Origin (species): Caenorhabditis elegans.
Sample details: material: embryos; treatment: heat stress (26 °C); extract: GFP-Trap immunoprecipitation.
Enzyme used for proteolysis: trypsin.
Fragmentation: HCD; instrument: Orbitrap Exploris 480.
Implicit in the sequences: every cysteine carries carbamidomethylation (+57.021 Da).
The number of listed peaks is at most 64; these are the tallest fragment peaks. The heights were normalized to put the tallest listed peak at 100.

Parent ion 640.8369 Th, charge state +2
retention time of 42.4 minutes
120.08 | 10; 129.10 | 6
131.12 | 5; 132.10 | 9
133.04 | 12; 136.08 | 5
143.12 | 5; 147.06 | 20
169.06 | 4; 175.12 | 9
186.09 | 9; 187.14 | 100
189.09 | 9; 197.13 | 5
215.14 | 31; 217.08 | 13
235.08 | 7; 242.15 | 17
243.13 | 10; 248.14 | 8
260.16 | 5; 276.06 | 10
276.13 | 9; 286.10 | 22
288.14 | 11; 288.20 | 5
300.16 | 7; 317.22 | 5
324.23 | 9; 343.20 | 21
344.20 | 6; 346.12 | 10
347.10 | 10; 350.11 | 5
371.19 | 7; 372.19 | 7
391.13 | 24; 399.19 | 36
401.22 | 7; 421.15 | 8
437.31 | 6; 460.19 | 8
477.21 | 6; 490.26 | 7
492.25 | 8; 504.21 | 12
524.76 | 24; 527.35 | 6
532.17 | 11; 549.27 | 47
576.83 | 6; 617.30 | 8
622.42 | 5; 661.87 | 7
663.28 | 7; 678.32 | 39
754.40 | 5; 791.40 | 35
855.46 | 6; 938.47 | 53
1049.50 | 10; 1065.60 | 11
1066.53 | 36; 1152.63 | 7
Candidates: {"TIQFIEGPYGR": 0.50, "TLQFIEGPYGR": 0.50}
I/L variants: identical fragment masses.
Precursor neutral mass: 1279.659 Da
Identified fragments (best match):
187.14: a2
938.47: y8
549.27: y5
678.32: y6
1066.53: y9
791.40: y7
215.14: b2
524.76: y9-H2O++
343.20: b3
242.15: int IQ
243.13: int IE
1049.50: y9-NH3
120.08: F immonium
175.12: y1
276.13: int QF
248.14: int QF-CO
492.25: y4
490.26: b4
300.16: int IEG
136.08: Y immonium
197.13: b2-H2O